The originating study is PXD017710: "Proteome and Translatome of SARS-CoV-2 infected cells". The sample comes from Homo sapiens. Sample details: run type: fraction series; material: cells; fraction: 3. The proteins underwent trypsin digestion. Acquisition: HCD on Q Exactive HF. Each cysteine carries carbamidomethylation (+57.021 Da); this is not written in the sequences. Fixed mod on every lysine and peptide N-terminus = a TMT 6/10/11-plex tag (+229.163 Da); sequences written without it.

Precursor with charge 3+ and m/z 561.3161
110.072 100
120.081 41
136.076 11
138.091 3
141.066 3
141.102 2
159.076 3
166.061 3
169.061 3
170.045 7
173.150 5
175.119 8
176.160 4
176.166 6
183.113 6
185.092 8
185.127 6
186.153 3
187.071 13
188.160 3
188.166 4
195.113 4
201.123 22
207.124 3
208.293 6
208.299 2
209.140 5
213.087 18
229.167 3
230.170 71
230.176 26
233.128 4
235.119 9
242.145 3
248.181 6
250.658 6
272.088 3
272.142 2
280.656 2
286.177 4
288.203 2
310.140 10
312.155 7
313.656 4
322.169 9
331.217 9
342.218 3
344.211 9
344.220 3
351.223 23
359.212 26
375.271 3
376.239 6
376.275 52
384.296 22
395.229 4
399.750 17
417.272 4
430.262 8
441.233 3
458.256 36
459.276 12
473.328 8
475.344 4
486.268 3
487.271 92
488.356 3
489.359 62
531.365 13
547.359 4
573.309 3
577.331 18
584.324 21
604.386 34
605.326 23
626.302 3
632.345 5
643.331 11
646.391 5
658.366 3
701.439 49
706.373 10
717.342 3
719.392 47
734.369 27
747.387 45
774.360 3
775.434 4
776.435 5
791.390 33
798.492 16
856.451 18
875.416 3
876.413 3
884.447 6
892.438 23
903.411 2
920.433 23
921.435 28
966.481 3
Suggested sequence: EQPYHPPDIK (very strong, 99%)
Modified residues: only the fixed ones
Molecular formula: C72[13C]8H122N16[15N]2O21
Theoretical neutral mass: 1680.9241 Da
Matched intensity: 56%
Bond coverage: 9 of 9
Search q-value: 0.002
Observed mass: 1680.926 Da
Labelled peaks: 110.072: imm. H, 487.271: b2, 230.170: tag ion, 489.359: y2, 376.275: y1, 701.439: y4, 719.392: a4, 747.387: b4, 604.386: y3, 359.212: b1, 351.223: y4 2+, 584.324: b3, 213.087: int(PD), 856.451: a5, 399.750: y5 2+, 798.492: y5, 459.276: a2, 136.076: imm. Y, 310.140: int(PPD), 235.119: int(HP), 331.217: a1, 185.092: int(PD-CO), 884.447: b5, 195.113: int(PP), 207.124: int(HP-CO), 342.218: y4-H2O 2+